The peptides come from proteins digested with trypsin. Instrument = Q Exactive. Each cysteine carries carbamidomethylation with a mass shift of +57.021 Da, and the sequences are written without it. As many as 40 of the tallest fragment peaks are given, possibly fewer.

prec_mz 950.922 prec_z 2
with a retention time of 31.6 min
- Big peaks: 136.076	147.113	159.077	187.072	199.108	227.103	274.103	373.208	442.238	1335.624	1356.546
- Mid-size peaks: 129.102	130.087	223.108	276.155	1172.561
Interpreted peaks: y1-H2O (129.102), y1-NH3 (130.087), imm(Y) (136.076), y1 (147.113), a2 (159.077), b2 (187.072), internal-TP (199.108), internal-PE (227.103), b3 (274.103), y2 (276.155), y3 (373.208), y10 (1172.561), y11 (1335.624), b11 (1356.546)
Ranked matches:
1) DASYEYMVFLDATPEK + a sodium ion in place of a proton (+21.982 Da) (site open) 0.90
Neutral mass: 1899.829 Da